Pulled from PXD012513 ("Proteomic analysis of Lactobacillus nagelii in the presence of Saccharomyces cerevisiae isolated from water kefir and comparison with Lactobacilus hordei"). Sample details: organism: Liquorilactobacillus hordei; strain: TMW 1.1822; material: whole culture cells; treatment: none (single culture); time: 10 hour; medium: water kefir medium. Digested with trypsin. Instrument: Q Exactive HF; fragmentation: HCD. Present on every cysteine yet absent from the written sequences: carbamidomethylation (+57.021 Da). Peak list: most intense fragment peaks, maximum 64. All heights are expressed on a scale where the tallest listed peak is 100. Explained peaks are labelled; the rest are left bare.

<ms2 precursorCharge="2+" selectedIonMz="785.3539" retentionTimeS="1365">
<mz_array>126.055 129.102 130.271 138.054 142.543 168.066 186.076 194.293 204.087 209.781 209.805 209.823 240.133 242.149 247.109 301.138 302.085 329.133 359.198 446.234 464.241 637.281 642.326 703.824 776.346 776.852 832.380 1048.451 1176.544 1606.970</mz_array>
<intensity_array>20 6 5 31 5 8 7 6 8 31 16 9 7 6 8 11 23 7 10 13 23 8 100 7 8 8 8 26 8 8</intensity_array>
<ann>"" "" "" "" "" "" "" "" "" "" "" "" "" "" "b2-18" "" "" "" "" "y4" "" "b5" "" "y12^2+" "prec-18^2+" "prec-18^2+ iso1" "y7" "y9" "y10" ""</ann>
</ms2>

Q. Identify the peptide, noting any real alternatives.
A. YTEKDTQEESPSR
Assignment confidence: 99%
Alternative assignments: none